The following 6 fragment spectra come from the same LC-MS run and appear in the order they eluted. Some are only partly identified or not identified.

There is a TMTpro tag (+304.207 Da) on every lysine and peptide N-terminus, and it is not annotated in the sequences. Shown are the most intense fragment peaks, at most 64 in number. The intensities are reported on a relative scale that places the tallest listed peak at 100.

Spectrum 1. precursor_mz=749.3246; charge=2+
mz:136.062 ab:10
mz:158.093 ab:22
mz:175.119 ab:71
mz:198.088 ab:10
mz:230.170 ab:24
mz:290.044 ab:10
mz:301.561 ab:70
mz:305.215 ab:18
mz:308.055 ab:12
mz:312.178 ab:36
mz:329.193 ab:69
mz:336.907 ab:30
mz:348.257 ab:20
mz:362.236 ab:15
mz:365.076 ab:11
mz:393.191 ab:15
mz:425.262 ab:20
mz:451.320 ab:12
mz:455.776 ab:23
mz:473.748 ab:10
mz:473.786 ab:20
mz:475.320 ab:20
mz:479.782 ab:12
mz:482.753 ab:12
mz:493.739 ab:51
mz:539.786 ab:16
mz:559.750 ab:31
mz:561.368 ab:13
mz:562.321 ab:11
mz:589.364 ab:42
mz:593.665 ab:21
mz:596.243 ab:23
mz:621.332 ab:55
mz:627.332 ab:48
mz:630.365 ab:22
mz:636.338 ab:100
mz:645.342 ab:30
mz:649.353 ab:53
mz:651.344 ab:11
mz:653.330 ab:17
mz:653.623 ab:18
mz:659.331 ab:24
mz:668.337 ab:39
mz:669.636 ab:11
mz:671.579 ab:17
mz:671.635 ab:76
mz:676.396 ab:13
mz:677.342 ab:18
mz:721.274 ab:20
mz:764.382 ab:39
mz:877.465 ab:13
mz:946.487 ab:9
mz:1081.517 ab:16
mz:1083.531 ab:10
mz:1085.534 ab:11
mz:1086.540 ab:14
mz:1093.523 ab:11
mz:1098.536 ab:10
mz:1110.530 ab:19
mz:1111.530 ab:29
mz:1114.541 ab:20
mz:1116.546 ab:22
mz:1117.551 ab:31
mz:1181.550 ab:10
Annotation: 175.119: y1, 393.191: y3, 362.236: b1, 475.320: b2, 589.364: b3, 676.396: b4, 158.093: y1-17, 329.193: y3-64, 561.368: a3, 305.215: whole tag
Sequence: GLNSS[Phospho]M[Oxidation]DM[Oxidation]AR
Certainty: fairly high, 85%
Alternatives: something unlisted [very low, 15%]
PTMs: phosphorylation on S5, oxidation on M6 and oxidation on M8
Chemical formula: C49[13C]7H98N15[15N]2O24PS2
Calculated monoisotopic mass: 1496.6325 Da
Mass error: +1.4 ppm
Protein match: Ras/Rap GTPase-activating protein SynGAP (Syngap1, F6SEU4)
Position in protein: 776-785

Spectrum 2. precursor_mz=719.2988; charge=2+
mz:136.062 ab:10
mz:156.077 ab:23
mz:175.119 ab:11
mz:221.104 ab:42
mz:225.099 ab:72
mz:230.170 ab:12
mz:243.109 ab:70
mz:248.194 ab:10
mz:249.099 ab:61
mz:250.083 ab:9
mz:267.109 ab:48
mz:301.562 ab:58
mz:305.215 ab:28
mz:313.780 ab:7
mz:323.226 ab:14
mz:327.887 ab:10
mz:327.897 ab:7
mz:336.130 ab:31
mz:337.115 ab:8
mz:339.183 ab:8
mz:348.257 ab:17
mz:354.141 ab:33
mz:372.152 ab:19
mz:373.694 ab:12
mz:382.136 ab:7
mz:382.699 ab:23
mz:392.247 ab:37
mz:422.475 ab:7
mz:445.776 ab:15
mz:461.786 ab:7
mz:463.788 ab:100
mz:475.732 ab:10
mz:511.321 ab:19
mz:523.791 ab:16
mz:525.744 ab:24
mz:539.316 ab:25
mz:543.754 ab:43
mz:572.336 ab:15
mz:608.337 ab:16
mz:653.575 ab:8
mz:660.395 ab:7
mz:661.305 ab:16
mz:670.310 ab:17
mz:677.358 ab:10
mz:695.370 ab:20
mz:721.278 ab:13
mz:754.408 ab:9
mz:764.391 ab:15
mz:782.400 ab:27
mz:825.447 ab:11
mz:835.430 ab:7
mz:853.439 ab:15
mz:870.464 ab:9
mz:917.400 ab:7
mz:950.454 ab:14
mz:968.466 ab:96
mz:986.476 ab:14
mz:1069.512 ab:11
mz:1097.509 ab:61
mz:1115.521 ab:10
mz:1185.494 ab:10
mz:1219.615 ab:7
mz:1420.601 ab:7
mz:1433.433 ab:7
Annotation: 243.109: y2, 372.152: y3, 392.247: b1, 539.316: b2, 225.099: y2-18, 354.141: y3-18, 608.337: b3-98, 695.370: b4-98, 782.400: b5-98, 853.439: b6-98, 968.466: b7-98, 1097.509: b8-98, 511.321: a2, 670.310: precursor-98^2, 382.136: int(DEH), 305.215: whole tag
Sequence: SFS[Phospho]SSADEHS
Certainty: medium, 70%
Alternatives: SFSS[Phospho]SADEHS [very low, 15%]; SFSSS[Phospho]ADEHS [very low, 10%]
Protein match: Small glutamine-rich tetratricopeptide repeat-containing protein beta (Sgtb, Q8VD33)
Position in protein: 295-304

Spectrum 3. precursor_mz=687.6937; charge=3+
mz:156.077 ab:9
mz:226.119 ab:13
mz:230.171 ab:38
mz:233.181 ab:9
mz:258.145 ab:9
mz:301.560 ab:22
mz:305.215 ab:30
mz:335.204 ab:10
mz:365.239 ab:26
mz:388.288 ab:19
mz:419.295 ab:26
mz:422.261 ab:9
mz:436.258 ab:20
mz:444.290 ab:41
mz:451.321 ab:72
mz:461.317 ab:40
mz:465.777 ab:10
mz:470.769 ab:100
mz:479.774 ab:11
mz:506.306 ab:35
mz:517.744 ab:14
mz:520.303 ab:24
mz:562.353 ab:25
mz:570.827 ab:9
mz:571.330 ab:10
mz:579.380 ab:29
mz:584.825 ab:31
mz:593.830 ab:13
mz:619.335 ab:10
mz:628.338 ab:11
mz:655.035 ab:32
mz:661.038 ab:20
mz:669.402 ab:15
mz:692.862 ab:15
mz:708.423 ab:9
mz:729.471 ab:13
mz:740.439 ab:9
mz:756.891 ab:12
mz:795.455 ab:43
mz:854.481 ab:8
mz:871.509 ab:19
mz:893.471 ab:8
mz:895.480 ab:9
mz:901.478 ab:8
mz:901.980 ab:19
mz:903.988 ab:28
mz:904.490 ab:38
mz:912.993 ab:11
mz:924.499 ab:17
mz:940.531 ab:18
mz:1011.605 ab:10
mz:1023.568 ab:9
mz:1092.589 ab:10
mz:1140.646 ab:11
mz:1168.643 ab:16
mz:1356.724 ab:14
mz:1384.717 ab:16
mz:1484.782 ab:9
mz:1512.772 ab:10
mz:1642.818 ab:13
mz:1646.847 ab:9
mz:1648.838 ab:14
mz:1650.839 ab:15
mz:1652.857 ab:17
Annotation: 451.321: y1, 579.380: y2, 708.423: y3, 795.455: y4, 924.499: y5, 1023.568: y6, 461.317: b1, 871.509: b5, 436.258: b5^2, 562.353: y2-17, 1092.589: y7-98, 669.402: b3-17, 335.204: b3-17^2, 740.439: b4-17, 854.481: b5-17, 940.531: b6-98, 470.769: b6-98^2, 520.303: b7-98^2, 1168.643: b8-98, 584.825: b8-98^2, 628.338: b9-98^2, 1384.717: b10-98, 692.862: b10-98^2, 1512.772: b11-98, 756.891: b11-98^2, 655.035: precursor-98^3, 226.119: int(PQ), 305.215: whole tag
Sequence: RPQANS[Phospho]VESEQK
Certainty: high, 99%
PTMs: phosphorylation on S6
Chemical formula: C71[13C]14H144N21[15N]4O31P
Calculated monoisotopic mass: 2060.0549 Da
Mass error: +2.1 ppm
Protein match: Serine/threonine-protein kinase MARK1 (Mark1, Q8VHJ5)
Position in protein: 439-450

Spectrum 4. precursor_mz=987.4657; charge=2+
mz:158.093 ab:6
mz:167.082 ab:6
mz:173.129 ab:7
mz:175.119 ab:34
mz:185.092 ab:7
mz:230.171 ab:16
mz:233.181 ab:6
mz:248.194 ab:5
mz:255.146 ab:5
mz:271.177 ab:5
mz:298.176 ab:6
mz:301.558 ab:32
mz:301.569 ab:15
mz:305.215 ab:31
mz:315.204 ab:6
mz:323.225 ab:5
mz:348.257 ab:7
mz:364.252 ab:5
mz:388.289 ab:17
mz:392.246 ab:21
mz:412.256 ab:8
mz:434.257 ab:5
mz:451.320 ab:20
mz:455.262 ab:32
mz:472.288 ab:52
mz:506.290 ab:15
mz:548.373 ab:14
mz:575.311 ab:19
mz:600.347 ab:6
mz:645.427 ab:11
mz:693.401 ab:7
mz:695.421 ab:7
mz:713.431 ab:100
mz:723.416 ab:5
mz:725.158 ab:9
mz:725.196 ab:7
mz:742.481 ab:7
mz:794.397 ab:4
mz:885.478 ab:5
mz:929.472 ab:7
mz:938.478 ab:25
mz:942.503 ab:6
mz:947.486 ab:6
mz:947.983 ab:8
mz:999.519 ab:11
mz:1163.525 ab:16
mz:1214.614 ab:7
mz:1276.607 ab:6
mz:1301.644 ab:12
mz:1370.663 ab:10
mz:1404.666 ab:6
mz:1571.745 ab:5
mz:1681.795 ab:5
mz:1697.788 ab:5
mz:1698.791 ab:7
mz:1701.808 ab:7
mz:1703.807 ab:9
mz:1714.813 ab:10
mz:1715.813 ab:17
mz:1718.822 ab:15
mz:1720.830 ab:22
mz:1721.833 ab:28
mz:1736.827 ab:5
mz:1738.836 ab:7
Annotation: 175.119: y1, 472.288: y4, 600.347: y5, 713.431: y6, 885.478: y8, 942.503: y9, 999.519: y10, 1214.614: y13, 1301.644: y14, 392.246: b1, 506.290: b2, 158.093: y1-17, 271.177: y2-17, 455.262: y4-17, 695.421: y6-18, 1370.663: y15-98, 575.311: b3-98, 1163.525: b11-98, 1276.607: b12-98, 1404.666: b13-98, 364.252: a1, 938.478: precursor-98^2, 167.082: int(PS-18), 185.092: int(PS), 298.176: int(PSL), 305.215: whole tag
Sequence: SNS[Phospho]SGGTGGGDLQPSLR
Certainty: high, 98%
PTMs: phosphorylation on S3
Chemical formula: C70[13C]7H130N23[15N]2O33P
Calculated monoisotopic mass: 1972.9176 Da
Mass error: -0.4 ppm
Protein match: Ankyrin repeat domain 50 (Ankrd50, F7BE84)
Position in protein: 1098-1114

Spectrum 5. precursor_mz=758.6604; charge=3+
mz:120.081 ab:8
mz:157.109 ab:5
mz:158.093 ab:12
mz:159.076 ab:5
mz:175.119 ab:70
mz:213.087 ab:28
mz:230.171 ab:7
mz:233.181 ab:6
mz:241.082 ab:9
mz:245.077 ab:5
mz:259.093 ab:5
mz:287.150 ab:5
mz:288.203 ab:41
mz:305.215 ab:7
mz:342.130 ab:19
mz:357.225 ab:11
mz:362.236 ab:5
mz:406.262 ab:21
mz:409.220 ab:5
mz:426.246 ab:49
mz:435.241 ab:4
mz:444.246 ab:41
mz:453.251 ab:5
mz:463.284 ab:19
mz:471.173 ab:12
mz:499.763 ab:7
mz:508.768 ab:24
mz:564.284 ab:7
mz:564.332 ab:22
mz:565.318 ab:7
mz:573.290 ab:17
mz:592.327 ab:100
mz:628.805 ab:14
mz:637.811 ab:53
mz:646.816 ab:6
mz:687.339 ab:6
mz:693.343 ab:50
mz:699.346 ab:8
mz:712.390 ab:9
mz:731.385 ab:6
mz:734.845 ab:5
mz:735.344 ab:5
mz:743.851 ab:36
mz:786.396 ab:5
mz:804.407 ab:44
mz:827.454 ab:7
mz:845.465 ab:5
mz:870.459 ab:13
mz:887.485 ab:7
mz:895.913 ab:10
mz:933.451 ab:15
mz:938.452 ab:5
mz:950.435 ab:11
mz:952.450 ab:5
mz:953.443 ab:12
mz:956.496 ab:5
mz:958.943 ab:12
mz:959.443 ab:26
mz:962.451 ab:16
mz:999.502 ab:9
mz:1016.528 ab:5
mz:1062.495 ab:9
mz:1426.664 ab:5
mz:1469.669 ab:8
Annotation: 175.119: y1, 288.203: y2, 406.262: b1, 463.284: b2, 592.327: b3, 804.407: b5, 933.451: b6, 1062.495: b7, 157.109: y1-18, 158.093: y1-17, 357.225: y3-98, 786.396: b5-18, 564.332: a3, 342.130: int(EPD), 471.173: int(FRS[Phospho]), 120.081: imm F, 305.215: whole tag
Sequence: TGEPDEEEGTFRS[Phospho]S[Phospho]IR
Certainty: medium, 75%
Alternatives: TGEPDEEEGT[Phospho]FRSS[Phospho]IR [very low, 20%]
Protein match: Phospholemman (Fxyd1, Q9Z239)
Position in protein: 70-85

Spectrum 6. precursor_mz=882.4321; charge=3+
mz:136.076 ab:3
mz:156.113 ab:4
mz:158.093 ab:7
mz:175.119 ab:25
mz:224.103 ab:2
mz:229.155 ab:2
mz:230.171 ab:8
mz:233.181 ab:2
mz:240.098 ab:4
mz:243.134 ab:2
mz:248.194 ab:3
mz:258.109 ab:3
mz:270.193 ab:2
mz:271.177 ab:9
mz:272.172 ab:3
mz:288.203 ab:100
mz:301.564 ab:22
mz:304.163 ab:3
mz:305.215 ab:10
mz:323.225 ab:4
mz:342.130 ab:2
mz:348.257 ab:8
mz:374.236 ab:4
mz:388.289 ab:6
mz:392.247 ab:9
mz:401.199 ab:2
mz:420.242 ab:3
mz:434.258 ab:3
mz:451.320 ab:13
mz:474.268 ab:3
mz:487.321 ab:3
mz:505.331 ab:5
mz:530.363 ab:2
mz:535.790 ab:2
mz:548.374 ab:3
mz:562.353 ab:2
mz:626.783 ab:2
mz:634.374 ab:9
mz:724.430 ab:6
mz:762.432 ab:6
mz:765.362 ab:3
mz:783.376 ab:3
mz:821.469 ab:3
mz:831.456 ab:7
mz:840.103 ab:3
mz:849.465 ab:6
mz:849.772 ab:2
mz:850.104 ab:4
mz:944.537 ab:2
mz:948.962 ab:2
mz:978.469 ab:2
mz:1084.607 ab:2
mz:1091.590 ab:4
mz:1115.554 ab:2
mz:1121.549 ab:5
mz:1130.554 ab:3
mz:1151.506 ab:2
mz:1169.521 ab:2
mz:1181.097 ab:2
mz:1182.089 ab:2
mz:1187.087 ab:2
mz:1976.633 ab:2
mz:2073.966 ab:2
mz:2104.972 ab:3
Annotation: 175.119: y1, 288.203: y2, 474.268: y4, 392.247: b1, 505.331: b2, 634.374: b3, 762.432: b4, 849.465: b5, 1091.590: b7, 158.093: y1-17, 270.193: y2-18, 271.177: y2-17, 535.790: y10-98^2, 487.321: b2-18, 831.456: b5-18, 944.537: b6-18, 1130.554: b18-98^2, 1187.087: b19-98^2, 821.469: a5, 849.772: precursor-98^3, 240.098: int(EQ-18), 243.134: int(IE), 258.109: int(EQ), 305.215: whole tag, 850.104: precursor-98^3 M+1
Sequence: SIEQSIEQEEGLNRSS[Phospho]ADLR
Certainty: low, 55%
Alternatives: SIEQSIEQEEGLNRS[Phospho]SADLR [low, 45%]
Protein match: Syntaxin-1A (Stx1a, O35526)
Position in protein: 95-114

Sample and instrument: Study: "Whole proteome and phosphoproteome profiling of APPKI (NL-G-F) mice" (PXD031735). Sample origin: Mus musculus. The sample: material: brain. Digested with trypsin. Precursors were fragmented using HCD; instrument: Q Exactive HF.